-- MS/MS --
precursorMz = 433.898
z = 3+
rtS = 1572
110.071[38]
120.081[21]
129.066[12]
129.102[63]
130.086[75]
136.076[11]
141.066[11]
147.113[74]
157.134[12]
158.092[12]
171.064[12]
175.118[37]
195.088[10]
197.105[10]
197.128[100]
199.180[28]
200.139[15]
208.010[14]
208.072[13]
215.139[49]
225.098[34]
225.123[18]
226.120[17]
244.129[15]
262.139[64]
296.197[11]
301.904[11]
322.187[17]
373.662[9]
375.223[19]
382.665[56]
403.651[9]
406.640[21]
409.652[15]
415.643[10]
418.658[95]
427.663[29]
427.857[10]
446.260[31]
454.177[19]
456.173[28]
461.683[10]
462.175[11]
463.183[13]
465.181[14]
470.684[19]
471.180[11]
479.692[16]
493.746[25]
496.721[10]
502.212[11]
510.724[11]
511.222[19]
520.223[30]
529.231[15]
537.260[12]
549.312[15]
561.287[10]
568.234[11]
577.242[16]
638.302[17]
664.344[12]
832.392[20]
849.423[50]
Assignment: LLSHGQDNLFR (near certain)
Modifications: none | Elemental formula: C57H90N18O17 | Monoisotopic mass: 1298.6731 Da | Share of listed intensity explained: 19% | Order not shown by the fragments: G5-Q6, N8-L9
Assignments:
- 110.071: immonium H
- 120.081: immonium F
- 158.092: y1-17
- 175.118: y1
- 199.180: a2
- 296.197: b3-18
- 322.187: y2
- 493.746: y8^2
- 537.260: y9^2
- 549.312: y4
- 664.344: y5
- 832.392: y7-17
- 849.423: y7

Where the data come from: Digestion was done with trypsin. Peptides were fragmented with HCD and the spectra were recorded on Q Exactive.